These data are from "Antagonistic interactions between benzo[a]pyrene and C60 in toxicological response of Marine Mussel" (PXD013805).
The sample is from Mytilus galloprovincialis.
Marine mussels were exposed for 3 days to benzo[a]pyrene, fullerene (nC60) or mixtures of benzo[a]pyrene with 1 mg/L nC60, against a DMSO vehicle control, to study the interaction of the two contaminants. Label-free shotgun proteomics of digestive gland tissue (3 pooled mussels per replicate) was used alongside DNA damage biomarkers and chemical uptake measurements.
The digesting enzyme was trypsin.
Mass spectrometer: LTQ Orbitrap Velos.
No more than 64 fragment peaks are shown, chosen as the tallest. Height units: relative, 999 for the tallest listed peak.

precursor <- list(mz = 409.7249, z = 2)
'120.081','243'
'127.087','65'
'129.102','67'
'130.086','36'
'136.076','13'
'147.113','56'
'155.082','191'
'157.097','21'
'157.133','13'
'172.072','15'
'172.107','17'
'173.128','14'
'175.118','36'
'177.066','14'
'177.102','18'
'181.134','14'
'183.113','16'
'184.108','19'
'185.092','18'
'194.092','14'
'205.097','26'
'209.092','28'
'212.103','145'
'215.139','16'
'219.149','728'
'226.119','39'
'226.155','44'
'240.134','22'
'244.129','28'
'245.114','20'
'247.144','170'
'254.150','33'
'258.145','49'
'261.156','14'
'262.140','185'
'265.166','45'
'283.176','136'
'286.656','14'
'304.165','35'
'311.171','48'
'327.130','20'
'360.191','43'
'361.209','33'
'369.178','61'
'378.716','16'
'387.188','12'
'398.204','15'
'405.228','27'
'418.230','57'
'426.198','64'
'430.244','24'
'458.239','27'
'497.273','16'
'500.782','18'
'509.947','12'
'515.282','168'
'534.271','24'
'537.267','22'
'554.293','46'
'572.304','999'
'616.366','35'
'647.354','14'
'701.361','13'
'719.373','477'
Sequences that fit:
1. VFGPGVDK - 99%
Modified residues: none | Elemental formula: C38H59N9O11 | Calculated mass: 817.4334 Da | Precursor error: +2.2 ppm | From protein: Calponin-homology (CH) domain-containing protein (MGAL_10B092334B, A0A8B6CEG0) | Location: 1391-1398 | Species: Mytilus galloprovincialis | Neutral mass: 817.435 Da
Peak labels:
- imm(F), 120.081
- GP-CO internal, 127.087
- y1-H2O, 129.102
- y1-NH3, 130.086
- y1, 147.113
- GP internal, 155.082
- GV internal, 157.097
- FG-CO internal, 177.102
- FG internal, 205.097
- GPG internal, 212.103
- a2, 219.149
- y2-H2O, 244.129
- y2-NH3, 245.114
- b2, 247.144
- PGV internal, 254.150
- y5^2, 258.145
- y2, 262.140
- y6^2, 286.656
- b3, 304.165
- GPGV internal, 311.171
- y7^2, 360.191
- y3, 361.209
- PGVD internal, 369.178
- y4, 418.230
- a5, 430.244
- b5, 458.239
- y5-H2O, 497.273
- y5, 515.282
- y6-H2O, 554.293
- y6, 572.304
- y7-H2O, 701.361
- y7, 719.373